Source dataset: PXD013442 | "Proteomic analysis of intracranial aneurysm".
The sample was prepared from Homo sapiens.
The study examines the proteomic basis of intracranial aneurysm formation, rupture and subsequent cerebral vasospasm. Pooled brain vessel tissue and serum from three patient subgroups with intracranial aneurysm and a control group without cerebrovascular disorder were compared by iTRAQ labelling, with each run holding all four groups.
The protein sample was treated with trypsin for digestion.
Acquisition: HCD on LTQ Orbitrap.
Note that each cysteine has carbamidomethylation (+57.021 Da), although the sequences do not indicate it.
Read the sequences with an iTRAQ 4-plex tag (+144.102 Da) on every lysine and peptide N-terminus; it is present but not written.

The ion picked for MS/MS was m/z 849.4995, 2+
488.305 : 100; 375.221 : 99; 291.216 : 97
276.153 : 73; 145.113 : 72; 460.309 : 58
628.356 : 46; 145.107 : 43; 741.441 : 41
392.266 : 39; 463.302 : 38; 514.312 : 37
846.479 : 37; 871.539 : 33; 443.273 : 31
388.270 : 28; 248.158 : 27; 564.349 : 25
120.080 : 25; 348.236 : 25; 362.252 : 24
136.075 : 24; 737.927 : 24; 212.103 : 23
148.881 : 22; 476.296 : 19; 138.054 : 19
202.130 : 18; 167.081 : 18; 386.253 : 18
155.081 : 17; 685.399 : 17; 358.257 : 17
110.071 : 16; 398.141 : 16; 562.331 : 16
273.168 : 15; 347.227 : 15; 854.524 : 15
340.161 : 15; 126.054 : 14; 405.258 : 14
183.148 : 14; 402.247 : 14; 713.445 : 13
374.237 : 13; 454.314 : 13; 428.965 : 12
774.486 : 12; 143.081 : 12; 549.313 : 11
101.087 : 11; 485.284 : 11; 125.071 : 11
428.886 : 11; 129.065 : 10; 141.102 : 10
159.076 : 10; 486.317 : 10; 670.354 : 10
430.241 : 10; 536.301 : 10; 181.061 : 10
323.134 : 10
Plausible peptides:
- MVIPNQPPLTATK (99%)
Formula: C71[13C]6H132N18[15N]2O20S; Monoisotopic mass: 1696.9789 Da; Cleavages seen: 9 of 12; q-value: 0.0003; From protein: Lipoma-preferred partner (LPP, Q93052); Precursor neutral mass: 1696.984 Da
Fragment annotation:
488.305 : 100 b3; 375.221 : 99 b2; 291.216 : 97 y1
276.153 : 73 b1; 145.113 : 72 unknown; 460.309 : 58 a3
628.356 : 46 unknown; 145.107 : 43 unknown; 741.441 : 41 unknown
392.266 : 39 y2; 463.302 : 38 y3; 514.312 : 37 unknown
846.479 : 37 unknown; 871.539 : 33 y7; 443.273 : 31 unknown
388.270 : 28 unknown; 248.158 : 27 a1; 564.349 : 25 y4
120.080 : 25 unknown; 348.236 : 25 unknown; 362.252 : 24 unknown
136.075 : 24 unknown; 737.927 : 24 unknown; 212.103 : 23 unknown
148.881 : 22 unknown; 476.296 : 19 unknown; 138.054 : 19 unknown
202.130 : 18 unknown; 167.081 : 18 unknown; 386.253 : 18 unknown
155.081 : 17 unknown; 685.399 : 17 unknown; 358.257 : 17 unknown
110.071 : 16 unknown; 398.141 : 16 unknown; 562.331 : 16 unknown
273.168 : 15 unknown; 347.227 : 15 a2; 854.524 : 15 y7-NH3
340.161 : 15 int(PNQ); 126.054 : 14 unknown; 405.258 : 14 unknown
183.148 : 14 unknown; 402.247 : 14 unknown; 713.445 : 13 unknown
374.237 : 13 unknown; 454.314 : 13 unknown; 428.965 : 12 unknown
774.486 : 12 y6; 143.081 : 12 unknown; 549.313 : 11 unknown
101.087 : 11 unknown; 485.284 : 11 unknown; 125.071 : 11 unknown
428.886 : 11 unknown; 129.065 : 10 unknown; 141.102 : 10 unknown
159.076 : 10 unknown; 486.317 : 10 unknown; 670.354 : 10 unknown
430.241 : 10 unknown; 536.301 : 10 unknown; 181.061 : 10 unknown
323.134 : 10 unknown